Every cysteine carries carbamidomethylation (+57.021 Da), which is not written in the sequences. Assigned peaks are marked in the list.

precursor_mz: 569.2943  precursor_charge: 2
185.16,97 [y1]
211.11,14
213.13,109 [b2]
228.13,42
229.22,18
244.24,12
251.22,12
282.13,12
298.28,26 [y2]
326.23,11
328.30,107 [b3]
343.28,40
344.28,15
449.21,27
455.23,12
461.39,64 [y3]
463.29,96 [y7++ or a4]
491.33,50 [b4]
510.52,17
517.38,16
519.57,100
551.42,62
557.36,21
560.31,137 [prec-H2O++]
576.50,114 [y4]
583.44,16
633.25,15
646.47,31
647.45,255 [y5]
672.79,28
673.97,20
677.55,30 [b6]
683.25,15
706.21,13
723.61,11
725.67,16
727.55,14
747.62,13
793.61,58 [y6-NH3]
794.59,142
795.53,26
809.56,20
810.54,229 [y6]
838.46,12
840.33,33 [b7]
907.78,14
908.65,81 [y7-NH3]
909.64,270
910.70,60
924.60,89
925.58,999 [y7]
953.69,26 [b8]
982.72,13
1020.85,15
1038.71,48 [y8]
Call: VLDYADYIR[Label:13C(6)15N(4)] (confidence 99%)
PTMs: a heavy SILAC label on R9
Elemental formula: C46[13C]6H78N8[15N]4O16
Calculated monoisotopic mass: 1136.5741 Da
Bonds covered: 8 of 8
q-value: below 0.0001
Protein match: HTH cro/C1-type domain-containing protein (NWMN_0266, A0A0H3K604)
Protein positions: 161-169
Organism: Staphylococcus aureus

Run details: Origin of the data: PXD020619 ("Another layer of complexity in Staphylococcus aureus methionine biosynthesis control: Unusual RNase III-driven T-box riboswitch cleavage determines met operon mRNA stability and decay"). Sample species: Staphylococcus aureus subsp. aureus str. Newman. Proteolytic enzyme: trypsin. MS2 resolution: low (0.5 m/z tolerance).